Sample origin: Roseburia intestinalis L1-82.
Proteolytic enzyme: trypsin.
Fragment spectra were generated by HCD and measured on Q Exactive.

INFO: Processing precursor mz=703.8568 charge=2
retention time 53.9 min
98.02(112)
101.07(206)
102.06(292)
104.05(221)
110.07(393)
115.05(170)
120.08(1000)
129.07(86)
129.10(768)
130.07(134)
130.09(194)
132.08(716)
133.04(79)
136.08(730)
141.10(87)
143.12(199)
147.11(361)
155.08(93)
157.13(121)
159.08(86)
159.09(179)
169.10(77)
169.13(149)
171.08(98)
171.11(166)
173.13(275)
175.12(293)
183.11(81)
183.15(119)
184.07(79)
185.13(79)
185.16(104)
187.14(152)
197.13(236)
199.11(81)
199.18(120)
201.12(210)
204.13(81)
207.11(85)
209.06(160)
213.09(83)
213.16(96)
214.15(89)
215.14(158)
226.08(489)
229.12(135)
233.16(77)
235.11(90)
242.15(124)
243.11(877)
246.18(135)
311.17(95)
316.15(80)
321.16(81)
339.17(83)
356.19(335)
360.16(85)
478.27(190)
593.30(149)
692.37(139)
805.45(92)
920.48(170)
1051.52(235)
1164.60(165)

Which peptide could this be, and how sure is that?
1. NQLMDIVDTMVK, confident, 99%

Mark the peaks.
147.11 is y1, 246.18 is y2, 478.27 is y4, 593.30 is y5, 692.37 is y6, 805.45 is y7, 920.48 is y8, 1051.52 is y9, 1164.60 is y10, 243.11 is b2, 356.19 is b3, 129.10 is y1-H2O, 130.09 is y1-NH3, 226.08 is b2-NH3, 339.17 is b3-NH3, 316.15 is int. VDT, 360.16 is int. LMD, 101.07 is imm. Q, 104.05 is imm. M

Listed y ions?
y1, y2, y4, y5, y6, y7, y8, y9 and y10.